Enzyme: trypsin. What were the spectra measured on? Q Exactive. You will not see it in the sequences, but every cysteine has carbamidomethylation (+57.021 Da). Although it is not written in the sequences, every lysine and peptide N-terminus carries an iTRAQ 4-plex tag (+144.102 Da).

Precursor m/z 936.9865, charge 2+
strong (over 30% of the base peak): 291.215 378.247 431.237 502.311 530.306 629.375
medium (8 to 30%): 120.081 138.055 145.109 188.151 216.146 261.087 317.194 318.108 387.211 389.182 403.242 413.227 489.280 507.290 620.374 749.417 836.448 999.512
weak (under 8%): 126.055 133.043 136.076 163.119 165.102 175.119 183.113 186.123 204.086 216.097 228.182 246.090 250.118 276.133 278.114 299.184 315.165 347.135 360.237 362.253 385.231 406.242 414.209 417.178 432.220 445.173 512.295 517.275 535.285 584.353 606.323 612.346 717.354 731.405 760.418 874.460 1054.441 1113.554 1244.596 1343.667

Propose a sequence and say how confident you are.
ATNVVMNYSEIESK
Confidence: almost certain, 99%

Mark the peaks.
m/z 136.076: Imm-Y
m/z 145.109: intact tag
m/z 188.151: a1
m/z 216.097: internal TN
m/z 216.146: b1
m/z 246.090: internal MN
m/z 250.118: internal NY-CO
m/z 278.114: internal NY
m/z 291.215: y1
m/z 299.184: b2-H2O
m/z 315.165: internal TNV
m/z 317.194: b2
m/z 360.237: y2-H2O
m/z 378.247: y2
m/z 403.242: a3
m/z 413.227: b3-H2O
m/z 414.209: b3-NH3
m/z 431.237: b3
m/z 489.280: y3-H2O
m/z 502.311: a4
m/z 507.290: y3
m/z 512.295: b4-H2O
m/z 530.306: b4
m/z 612.346: b5-NH3
m/z 620.374: y4
m/z 629.375: b5
m/z 731.405: y5-H2O
m/z 749.417: y5
m/z 760.418: b6
m/z 836.448: y6
m/z 874.460: b7
m/z 999.512: y7
m/z 1113.554: y8
m/z 1244.596: y9
m/z 1343.667: y10

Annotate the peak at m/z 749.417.
The signal at m/z 749.417 corresponds to y5, namely the last 5 residues (EIESK), charge 1+.

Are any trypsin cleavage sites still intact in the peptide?
Missed cleavages: none.